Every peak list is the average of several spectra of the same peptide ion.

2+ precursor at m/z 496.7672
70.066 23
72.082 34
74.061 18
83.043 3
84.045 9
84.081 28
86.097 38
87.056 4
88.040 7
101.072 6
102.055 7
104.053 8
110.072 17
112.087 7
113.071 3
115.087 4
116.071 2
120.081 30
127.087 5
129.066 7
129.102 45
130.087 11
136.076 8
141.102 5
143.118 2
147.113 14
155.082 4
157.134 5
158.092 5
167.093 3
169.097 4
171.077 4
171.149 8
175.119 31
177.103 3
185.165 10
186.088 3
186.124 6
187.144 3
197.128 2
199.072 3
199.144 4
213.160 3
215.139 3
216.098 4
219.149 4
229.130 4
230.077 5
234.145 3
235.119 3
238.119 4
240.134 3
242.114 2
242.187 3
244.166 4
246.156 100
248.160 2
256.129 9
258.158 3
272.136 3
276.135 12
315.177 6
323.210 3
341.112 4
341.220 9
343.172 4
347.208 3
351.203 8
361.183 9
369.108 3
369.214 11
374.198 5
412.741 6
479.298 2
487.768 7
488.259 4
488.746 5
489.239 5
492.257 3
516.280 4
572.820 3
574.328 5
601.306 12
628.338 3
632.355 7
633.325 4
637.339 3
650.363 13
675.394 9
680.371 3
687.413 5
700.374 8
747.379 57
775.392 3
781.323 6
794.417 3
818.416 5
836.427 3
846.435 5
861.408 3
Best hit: AGFVTRDAR (99%)
Calculated monoisotopic mass: 991.5199 Da | Backbone bonds with an ion: 5 of 8 | Protein: Small ribosomal subunit protein uS9 (rpsI, P0A7X3) | Position in protein: 101-109 | Residues whose order the peaks leave open: A1-G2, V4-R6
What each peak is:
246.16: y2
747.38: b7
72.08: imm V
175.12: y1
120.08: imm F
74.06: imm T
601.31: y5-17
276.14: b3
361.18: y3
700.37: y6-17
112.09: imm R-17
632.36: b6
129.07: b2
88.04: imm D
101.07: a2
158.09: y1-17
818.42: b8
229.13: y2-17
488.26: precursor-17^2
343.17: y3-18
258.16: int TR
272.14: int RD

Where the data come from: Organism of origin: Escherichia coli. Spectra were acquired by HCD fragmentation.